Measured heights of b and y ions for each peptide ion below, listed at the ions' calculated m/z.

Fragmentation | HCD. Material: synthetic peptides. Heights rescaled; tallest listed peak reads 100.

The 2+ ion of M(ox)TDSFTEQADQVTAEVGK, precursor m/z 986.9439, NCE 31
MZ=147.113|INT=22 y1
MZ=204.134|INT=89 y2
MZ=249.090|INT=93 b2
MZ=303.203|INT=77 y3
MZ=364.117|INT=36 b3
MZ=432.245|INT=44 y4
MZ=451.149|INT=45 b4
MZ=503.282|INT=56 y5
MZ=598.218|INT=7 b5
MZ=604.330|INT=100 y6
MZ=699.265|INT=14 b6
MZ=703.398|INT=31 y7
MZ=828.308|INT=6 b7
MZ=831.457|INT=26 y8
MZ=946.484|INT=61 y9
MZ=956.367|INT=7 b8
MZ=1017.521|INT=84 y10
MZ=1027.404|INT=6 b9
MZ=1145.580|INT=50 y11
MZ=1274.622|INT=55 y12
MZ=1369.558|INT=6 b12
MZ=1375.670|INT=83 y13
MZ=1522.738|INT=18 y14
MZ=1609.770|INT=18 y15
MZ=1724.797|INT=6 y16

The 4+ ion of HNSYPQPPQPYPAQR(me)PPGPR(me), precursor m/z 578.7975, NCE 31
MZ=189.135|INT=1 y1
MZ=252.109|INT=12 b2
MZ=300.132|INT=5 b5 2+
MZ=339.141|INT=4 b3
MZ=364.162|INT=2 b6 2+
MZ=412.688|INT=4 b7 2+
MZ=421.903|INT=1 y11 3+
MZ=496.941|INT=7 y13 3+
MZ=502.204|INT=39 b4
MZ=502.293|INT=16 y9 2+
MZ=529.291|INT=92 y14 3+
MZ=537.314|INT=7 y5
MZ=583.825|INT=2 y10 2+
MZ=599.257|INT=5 b5
MZ=632.352|INT=100 y11 2+
MZ=696.381|INT=10 y12 2+
MZ=727.316|INT=48 b6
MZ=744.907|INT=63 y13 2+
MZ=793.434|INT=35 y14 2+

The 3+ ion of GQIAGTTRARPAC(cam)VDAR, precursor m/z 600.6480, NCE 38
MZ=175.119|INT=14 y1
MZ=186.087|INT=47 b2
MZ=246.156|INT=100 y2
MZ=299.171|INT=7 b3
MZ=361.183|INT=1 y3
MZ=370.208|INT=1 b4
MZ=506.786|INT=4 b10 2+
MZ=508.259|INT=1 y9 2+
MZ=620.282|INT=2 y5
MZ=629.325|INT=2 b7
MZ=687.357|INT=1 y12 2+
MZ=715.868|INT=4 y13 2+
MZ=720.380|INT=2 b14 2+
MZ=751.386|INT=6 y14 2+
MZ=777.894|INT=65 b15 2+
MZ=785.426|INT=2 b8
MZ=788.372|INT=12 y7
MZ=807.928|INT=3 y15 2+
MZ=813.412|INT=2 b16 2+

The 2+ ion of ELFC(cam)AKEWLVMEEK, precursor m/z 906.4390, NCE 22
MZ=147.113|INT=20 y1
MZ=243.134|INT=16 b2
MZ=276.155|INT=45 y2
MZ=390.202|INT=8 b3
MZ=405.198|INT=26 y3
MZ=536.238|INT=68 y4
MZ=550.233|INT=11 b4
MZ=621.270|INT=17 b5
MZ=635.307|INT=30 y5
MZ=638.823|INT=8 b10 2+
MZ=711.841|INT=40 y11 2+
MZ=748.391|INT=18 y6
MZ=749.365|INT=14 b6
MZ=768.865|INT=6 b12 2+
MZ=785.376|INT=100 y12 2+
MZ=833.386|INT=11 b13 2+
MZ=841.918|INT=38 y13 2+
MZ=878.408|INT=32 b7
MZ=934.470|INT=31 y7
MZ=1063.513|INT=33 y8
MZ=1064.487|INT=25 b8
MZ=1177.571|INT=19 b9
MZ=1191.608|INT=30 y9
MZ=1262.645|INT=20 y10
MZ=1276.639|INT=39 b10
MZ=1407.680|INT=14 b11
MZ=1422.676|INT=14 y11
MZ=1536.723|INT=26 b12
MZ=1569.744|INT=5 y12
MZ=1665.765|INT=13 b13

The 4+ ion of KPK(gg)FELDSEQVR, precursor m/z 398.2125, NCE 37
MZ=175.119|INT=100 y1
MZ=226.155|INT=19 b2
MZ=274.187|INT=68 y2
MZ=402.246|INT=96 y3
MZ=468.293|INT=13 b3
MZ=531.289|INT=17 y4
MZ=615.361|INT=16 b4
MZ=618.321|INT=17 y5
MZ=733.348|INT=7 y6
MZ=744.404|INT=35 b5
MZ=857.488|INT=6 b6
MZ=972.515|INT=4 b7

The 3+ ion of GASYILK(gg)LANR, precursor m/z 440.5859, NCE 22
MZ=129.066|INT=30 b2
MZ=175.119|INT=6 y1
MZ=180.603|INT=1 y3 2+
MZ=216.098|INT=11 b3
MZ=237.145|INT=5 y4 2+
MZ=289.162|INT=26 y2
MZ=358.214|INT=67 y5 2+
MZ=360.199|INT=86 y3
MZ=379.161|INT=7 b4
MZ=414.756|INT=59 y6 2+
MZ=424.237|INT=5 b7 2+
MZ=471.298|INT=55 y7 2+
MZ=473.283|INT=100 y4
MZ=480.779|INT=1 b8 2+
MZ=492.245|INT=12 b5
MZ=552.830|INT=26 y8 2+
MZ=596.346|INT=86 y9 2+
MZ=605.329|INT=8 b6
MZ=715.421|INT=24 y5
MZ=828.505|INT=20 y6
MZ=847.467|INT=10 b7
MZ=941.589|INT=7 y7